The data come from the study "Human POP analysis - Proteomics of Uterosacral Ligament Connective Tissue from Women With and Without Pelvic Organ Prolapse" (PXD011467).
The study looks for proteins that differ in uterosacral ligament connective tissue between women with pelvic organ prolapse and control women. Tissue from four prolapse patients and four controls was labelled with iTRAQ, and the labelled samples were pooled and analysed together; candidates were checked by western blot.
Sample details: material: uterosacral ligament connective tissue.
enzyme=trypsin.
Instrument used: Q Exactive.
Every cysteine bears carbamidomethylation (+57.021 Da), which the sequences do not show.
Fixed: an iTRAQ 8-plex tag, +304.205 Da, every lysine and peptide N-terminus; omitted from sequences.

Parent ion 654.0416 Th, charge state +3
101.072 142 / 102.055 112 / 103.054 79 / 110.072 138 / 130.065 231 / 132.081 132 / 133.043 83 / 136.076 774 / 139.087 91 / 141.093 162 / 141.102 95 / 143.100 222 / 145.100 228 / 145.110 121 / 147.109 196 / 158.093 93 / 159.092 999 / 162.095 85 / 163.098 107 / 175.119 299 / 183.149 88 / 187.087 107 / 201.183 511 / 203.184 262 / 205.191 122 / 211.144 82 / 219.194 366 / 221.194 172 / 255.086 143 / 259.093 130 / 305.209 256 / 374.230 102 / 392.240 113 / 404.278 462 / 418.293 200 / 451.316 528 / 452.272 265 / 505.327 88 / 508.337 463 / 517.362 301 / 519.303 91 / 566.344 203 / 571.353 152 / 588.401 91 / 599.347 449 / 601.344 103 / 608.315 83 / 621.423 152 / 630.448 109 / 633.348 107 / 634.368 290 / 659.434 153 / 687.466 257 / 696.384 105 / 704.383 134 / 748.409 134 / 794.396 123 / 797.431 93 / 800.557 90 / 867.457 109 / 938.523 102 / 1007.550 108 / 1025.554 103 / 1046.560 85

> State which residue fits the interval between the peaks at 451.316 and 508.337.
The gap equals 57.021 and corresponds to glycine (G), which has a residue mass of 57.021.

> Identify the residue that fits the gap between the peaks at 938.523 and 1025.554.
The spacing comes out at 87.031. That corresponds to serine (S), residue mass 87.032.

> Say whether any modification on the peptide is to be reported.
No, none.

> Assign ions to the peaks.
451.316 [y1] | 508.337 [y2] | 621.423 [y3] | 599.347 [b2] | 938.523 [b5] | 1025.554 [b6] | 1007.550 [b6-H2O] | 571.353 [a2] | 101.072 [immonium Q] | 102.055 [immonium E] | 159.092 [immonium W] | 305.209 [intact tag]

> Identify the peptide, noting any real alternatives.
FFPLESWQIGK
Match confidence: 99%

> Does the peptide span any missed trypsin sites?
No site was missed.

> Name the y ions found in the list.
y1, y2 and y3.

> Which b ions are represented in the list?
b2, b5 and b6.

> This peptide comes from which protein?
D-dopachrome decarboxylase (DDT, P30046), residues 100 to 110.